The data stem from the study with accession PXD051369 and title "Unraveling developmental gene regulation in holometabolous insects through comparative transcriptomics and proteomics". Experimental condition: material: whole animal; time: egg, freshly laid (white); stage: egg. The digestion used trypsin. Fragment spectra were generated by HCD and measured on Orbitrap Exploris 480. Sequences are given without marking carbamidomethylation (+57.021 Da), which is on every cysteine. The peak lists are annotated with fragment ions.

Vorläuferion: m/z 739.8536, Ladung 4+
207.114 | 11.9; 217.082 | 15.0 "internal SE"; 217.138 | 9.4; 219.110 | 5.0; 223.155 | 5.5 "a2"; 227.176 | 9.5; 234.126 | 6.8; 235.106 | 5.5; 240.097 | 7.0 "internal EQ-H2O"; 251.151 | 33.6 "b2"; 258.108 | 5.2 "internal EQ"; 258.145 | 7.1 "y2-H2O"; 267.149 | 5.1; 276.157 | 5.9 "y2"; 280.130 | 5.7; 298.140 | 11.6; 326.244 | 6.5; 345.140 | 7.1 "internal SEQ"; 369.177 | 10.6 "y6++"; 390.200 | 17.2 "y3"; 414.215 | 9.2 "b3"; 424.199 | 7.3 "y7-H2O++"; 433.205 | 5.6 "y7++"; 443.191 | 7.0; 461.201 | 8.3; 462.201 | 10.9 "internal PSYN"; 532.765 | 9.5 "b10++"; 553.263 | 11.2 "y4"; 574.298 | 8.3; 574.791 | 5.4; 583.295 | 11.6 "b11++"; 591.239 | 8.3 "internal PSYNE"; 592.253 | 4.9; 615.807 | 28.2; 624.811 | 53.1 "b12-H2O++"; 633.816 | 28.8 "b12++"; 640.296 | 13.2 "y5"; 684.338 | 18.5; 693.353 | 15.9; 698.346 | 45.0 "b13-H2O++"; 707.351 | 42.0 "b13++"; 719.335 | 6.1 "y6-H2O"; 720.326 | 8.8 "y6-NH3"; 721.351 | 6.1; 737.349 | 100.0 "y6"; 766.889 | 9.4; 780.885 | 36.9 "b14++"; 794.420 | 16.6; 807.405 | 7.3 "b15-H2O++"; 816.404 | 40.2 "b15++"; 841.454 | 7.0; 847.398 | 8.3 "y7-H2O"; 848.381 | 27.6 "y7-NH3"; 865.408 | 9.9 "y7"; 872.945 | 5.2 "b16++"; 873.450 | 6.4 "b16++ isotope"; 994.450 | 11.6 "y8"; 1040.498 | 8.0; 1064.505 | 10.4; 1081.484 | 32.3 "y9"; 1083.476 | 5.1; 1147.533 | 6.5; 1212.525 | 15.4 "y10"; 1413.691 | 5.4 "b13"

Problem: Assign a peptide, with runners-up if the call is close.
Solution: LHYIGHSQGATTFFALMSEQPSYNEK (99%)

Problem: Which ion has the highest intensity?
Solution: At m/z 737.349: y6, corresponding to the last 6 residues (PSYNEK), charge 1+.

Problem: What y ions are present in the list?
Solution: y2, y3, y4, y5, y6, y7, y8, y9 and y10.